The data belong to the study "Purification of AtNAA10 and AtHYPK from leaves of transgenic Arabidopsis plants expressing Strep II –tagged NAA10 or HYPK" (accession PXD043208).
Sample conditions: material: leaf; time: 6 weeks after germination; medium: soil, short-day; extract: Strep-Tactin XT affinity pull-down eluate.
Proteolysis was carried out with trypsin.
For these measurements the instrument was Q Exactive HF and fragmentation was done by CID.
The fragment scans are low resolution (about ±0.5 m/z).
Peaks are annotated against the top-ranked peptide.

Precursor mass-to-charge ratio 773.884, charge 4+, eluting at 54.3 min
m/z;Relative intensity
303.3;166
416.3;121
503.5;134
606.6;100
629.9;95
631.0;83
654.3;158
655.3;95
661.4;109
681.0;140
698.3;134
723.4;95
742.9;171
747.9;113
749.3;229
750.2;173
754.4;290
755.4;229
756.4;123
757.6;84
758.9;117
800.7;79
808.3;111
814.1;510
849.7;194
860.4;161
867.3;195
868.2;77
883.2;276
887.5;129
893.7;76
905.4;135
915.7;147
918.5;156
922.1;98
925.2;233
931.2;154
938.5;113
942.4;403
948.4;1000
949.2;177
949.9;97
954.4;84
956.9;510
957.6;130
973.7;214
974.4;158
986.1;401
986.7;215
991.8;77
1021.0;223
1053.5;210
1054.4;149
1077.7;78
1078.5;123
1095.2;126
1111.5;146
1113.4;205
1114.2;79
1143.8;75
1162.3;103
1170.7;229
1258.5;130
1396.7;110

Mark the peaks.
* 303.3 = y2 +QR
* 416.3 = y3 +I
* 503.5 = y4 +S
* 654.3 = y5 +C[Trioxidation]
* 1111.5 = y9
* 1258.5 = y10 +F
* 629.9 = y10++
* 698.3 = y11++ +H
* 747.9 = y12++ +V
* 883.2 = y15++ +GNV
* 956.9 = y16++ +F
* 1113.4 = y19++ +ADK
* 742.9 = y19+++
* 905.4 = y23+++
* 948.4 = y24+++ +E
* 986.1 = y25+++ +I
* 754.4 = b6
* 867.3 = b7 +L
* 938.5 = b8 +A
* 1053.5 = b9 +D
* 849.7 = b15++
* 991.8 = b17++ +HF
* 814.1 = b21+++
* 973.7 = b25+++
* 868.2 = b7 isotope

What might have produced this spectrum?
HIEFQVLADKFGNVVHFGERDC[Trioxidation]SIQR 0.85

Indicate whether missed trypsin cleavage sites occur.
After K10 and R20; 2 in total.